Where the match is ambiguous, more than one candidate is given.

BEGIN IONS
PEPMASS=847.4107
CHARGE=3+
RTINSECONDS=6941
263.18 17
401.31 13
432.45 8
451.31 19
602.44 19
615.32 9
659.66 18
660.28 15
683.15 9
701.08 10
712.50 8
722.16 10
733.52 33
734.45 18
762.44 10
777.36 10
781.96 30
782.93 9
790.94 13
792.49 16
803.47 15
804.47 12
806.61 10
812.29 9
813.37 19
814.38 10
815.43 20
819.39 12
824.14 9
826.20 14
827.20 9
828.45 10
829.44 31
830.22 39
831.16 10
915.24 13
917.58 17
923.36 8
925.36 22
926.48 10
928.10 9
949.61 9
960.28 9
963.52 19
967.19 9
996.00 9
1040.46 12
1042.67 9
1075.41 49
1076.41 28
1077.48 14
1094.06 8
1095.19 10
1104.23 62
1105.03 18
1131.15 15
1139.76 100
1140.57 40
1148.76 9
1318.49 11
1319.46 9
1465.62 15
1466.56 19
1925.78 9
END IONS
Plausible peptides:
  [TMTpro]-ETQYVDYDFPTDFPAIAPF (0.90)
PTMs: a TMTpro tag on the N-terminus
Calculated monoisotopic mass: 2539.2120 Da
Source protein: Nidogen-2 (NID2, Q14112)
Organism: Homo sapiens
Explained peaks: 263.18 is y(2), 615.32 is y(6), 733.52 is b(9)^2, 762.44 is y(7), 781.96 is b(10)^2, 826.20 is b(4), 827.20 is b(4) iso1, 925.36 is b(5), 926.48 is b(5) iso1, 963.52 is b(13)^2, 1040.46 is b(6), 1075.41 is y(10), 1076.41 is y(10) iso1, 1095.19 is b(16)-18^2, 1104.23 is b(16)^2, 1139.76 is b(17)^2, 1318.49 is b(8), 1319.46 is b(8) iso1, 1465.62 is b(9), 1925.78 is b(13)

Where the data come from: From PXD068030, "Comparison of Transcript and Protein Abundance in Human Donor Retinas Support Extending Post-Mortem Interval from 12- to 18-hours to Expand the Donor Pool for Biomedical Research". Species of origin: Homo sapiens. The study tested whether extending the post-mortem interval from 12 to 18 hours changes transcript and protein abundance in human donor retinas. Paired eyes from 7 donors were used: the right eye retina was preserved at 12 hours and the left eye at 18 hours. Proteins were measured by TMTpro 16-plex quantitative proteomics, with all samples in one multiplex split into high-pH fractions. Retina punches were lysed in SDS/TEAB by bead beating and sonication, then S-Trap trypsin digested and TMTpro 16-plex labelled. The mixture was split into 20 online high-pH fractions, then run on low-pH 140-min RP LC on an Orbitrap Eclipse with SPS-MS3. Sample conditions: material: retina (macular punch inferior to fovea); mixed in multiplex: post-mortem interval 12 h and 18 h, 7 donors; fraction: high pH fraction 24% acetonitrile. The proteins had been digested by trypsin. Fragmentation was carried out by CID, with Orbitrap Eclipse as the instrument. Expect fragment mass errors of up to 0.5 m/z.